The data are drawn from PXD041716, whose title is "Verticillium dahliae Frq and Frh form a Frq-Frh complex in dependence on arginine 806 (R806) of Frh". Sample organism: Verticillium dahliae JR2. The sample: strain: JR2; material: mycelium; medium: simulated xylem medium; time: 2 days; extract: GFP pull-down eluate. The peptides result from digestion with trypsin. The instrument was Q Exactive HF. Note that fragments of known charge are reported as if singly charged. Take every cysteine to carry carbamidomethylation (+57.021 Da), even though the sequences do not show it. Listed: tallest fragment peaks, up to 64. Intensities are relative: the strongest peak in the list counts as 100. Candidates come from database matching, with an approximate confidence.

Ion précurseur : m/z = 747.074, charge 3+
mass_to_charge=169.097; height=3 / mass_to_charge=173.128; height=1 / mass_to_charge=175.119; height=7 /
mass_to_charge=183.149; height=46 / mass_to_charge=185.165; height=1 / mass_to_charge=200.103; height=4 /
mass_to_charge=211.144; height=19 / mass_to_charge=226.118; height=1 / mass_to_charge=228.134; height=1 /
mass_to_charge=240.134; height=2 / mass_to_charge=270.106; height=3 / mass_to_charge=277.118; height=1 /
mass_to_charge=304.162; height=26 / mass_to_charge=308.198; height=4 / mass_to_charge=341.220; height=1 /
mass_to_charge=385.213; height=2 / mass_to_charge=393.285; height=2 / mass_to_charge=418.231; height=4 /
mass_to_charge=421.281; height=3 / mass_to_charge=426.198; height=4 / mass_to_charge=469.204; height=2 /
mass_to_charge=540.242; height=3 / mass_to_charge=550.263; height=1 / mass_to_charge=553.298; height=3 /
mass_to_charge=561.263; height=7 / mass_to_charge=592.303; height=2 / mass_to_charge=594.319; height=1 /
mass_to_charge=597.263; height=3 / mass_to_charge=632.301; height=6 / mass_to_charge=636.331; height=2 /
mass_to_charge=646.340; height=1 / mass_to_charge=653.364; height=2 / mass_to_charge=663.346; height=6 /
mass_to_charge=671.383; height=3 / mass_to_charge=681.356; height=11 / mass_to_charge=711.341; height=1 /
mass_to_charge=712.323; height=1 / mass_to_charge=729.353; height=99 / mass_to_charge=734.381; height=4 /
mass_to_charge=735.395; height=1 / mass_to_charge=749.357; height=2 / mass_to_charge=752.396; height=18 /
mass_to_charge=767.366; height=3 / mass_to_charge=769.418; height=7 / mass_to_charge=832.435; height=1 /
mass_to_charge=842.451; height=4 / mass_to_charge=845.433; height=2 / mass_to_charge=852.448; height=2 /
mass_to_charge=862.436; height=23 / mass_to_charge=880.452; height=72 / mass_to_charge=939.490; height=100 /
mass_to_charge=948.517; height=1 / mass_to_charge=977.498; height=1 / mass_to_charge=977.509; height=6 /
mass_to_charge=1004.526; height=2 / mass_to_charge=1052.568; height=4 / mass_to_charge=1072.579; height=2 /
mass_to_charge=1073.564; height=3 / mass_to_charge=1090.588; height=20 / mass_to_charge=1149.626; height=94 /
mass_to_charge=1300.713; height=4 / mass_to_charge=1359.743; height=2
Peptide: LGLGPDGAAQPLPLPLPAAADER - 99%
Mods: none | Elemental formula: C100H163N27O31 | Measured neutral mass: 2238.200 Da | Termini: one end was not made by the enzyme
Assignments: y1 +R (175.119) | y2 +E (304.162) | y5 +AAD (561.263) | y6 +A (632.301) | y7 +P (729.353) | y9 +PL (939.490) | y10 +L (1052.568) | y11 +P (1149.626) | b4 (341.220) | b6 +PD (553.298) | b8 +GA (681.356) | b9 +A (752.396) | b10 +Q (880.452) | b11 +P (977.509) | b12 +L (1090.588) | y7-H2O (711.341) | y7-NH3 (712.323) | y13-H2O^2 (671.383) | b7-H2O (592.303) | b8-H2O (663.346) | b9-H2O (734.381) | b10-H2O (862.436) | b12-H2O (1072.579) | b12-NH3 (1073.564) | a8 (653.364) | int. PA (169.097) | int. PL-CO (183.149) | int. AQ (200.103) | int. PL (211.144) | int. QP (226.118) | int. GLG (228.134) | int. PAA (240.134) | int. GPD (270.106) | int. PLP (308.198) | int. PLPL (421.281) | int. PAAAD (426.198) | int. PDGAAQ (540.242)